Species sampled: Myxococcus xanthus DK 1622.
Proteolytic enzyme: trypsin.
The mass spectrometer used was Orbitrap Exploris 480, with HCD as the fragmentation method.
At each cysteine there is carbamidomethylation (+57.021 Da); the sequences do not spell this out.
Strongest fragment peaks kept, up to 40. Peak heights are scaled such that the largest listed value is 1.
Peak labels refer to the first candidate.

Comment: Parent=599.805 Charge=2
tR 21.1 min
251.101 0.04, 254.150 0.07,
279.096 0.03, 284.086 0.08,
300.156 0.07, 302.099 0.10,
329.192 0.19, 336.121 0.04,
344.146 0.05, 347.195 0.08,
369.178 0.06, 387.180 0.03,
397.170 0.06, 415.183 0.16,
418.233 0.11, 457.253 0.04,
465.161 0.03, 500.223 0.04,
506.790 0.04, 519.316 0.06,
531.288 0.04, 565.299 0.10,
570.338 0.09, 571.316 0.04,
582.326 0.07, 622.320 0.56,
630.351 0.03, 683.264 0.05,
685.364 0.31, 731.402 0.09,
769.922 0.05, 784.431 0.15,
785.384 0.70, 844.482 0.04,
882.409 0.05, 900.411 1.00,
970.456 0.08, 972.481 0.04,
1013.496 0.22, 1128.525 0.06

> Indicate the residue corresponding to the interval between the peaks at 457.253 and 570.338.
Taking the difference yields 113.085, in agreement with leucine or isoleucine (L/I), residue mass 113.084.

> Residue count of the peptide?
Length: 11 residues.

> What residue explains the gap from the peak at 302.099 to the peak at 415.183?
Peak-to-peak difference 113.084; matches leucine or isoleucine (L/I), residue mass 113.084.

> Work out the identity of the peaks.
y3 +PGR	329.192
y4 +Q	457.253
y5 +L	570.338
y6 +D	685.364
y7 +V	784.431
b3 +EGD	302.099
b4 +L	415.183
b3-H2O	284.086
b4-H2O	397.170

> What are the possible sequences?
{"EGDLVDLQPGR": "firm, 99%"}
Probably mixed in: ADIDYGFAEAK/2 at m/z 600.28, with b3 300.156, y3 347.195, y4 418.233, y5 565.299, y6 622.320, y7 785.384, y8 900.411, y9 1013.496, y10 1128.525